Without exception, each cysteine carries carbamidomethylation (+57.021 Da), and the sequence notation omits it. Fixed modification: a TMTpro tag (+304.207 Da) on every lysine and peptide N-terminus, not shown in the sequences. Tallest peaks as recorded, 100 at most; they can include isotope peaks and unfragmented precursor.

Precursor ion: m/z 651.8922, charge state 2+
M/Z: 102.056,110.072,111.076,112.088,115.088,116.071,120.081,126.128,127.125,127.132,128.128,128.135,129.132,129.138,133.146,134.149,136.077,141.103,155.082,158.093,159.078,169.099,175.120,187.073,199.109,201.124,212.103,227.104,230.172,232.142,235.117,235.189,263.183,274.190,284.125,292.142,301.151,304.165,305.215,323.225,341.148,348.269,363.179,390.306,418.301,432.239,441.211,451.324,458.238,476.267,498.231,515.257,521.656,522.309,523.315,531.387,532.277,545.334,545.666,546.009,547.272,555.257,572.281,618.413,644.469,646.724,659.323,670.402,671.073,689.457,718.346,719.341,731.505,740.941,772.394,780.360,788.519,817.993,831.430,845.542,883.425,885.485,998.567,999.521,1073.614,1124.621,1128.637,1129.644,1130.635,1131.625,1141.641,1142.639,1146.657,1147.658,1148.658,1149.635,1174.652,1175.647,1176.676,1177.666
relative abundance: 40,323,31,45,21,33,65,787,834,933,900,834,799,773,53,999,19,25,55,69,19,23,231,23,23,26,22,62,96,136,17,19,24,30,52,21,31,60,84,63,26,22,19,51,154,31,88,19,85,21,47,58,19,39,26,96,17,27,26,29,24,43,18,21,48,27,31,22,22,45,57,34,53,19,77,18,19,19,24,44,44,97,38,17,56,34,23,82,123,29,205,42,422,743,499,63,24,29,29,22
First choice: LLLSNPEGR (high, 99%)
Modifications: only the fixed ones
Molecular formula: C51[13C]7H100N14[15N]2O17
Calculated mass: 1301.7628 Da
Error: +5.4 ppm
Share of listed intensity explained: 66%
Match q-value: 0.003
From protein: Receptor-type tyrosine-protein phosphatase T (Ptprt, Q99M80)
Organism: Mus musculus
Stretches of unproven order: P6-E7
What each peak is: 102.06 immonium E; 112.09 immonium R-NH3; 126.13 reporter; 127.13 reporter; 127.13 reporter; 128.13 reporter; 128.14 reporter; 129.13 reporter; 129.14 reporter; 133.15 reporter; 134.15 reporter; 158.09 y1-NH3; 175.12 y1; 232.14 y2; 284.13 internal PEG; 305.22 intact tag; 341.15 internal NPE; 390.31 a1; 418.30 b1; 441.21 y4-NH3; 458.24 y4; 531.39 b2; 555.26 y5-NH3; 572.28 y5; 644.47 b3; 659.32 y6; 731.51 b4; 772.39 y7; 845.54 b5; 885.49 y8
Further peaks fit a co-eluting peptide: LLSAVPGGER (2+), giving 304.17 y2; 515.26 y5; 618.41 b3; 689.46 b4; 788.52 b5

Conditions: Taxon: Mus musculus. Conditions of this sample: material: medial prefrontal cortex. Protease used: trypsin. Which instrument? Orbitrap Fusion Lumos.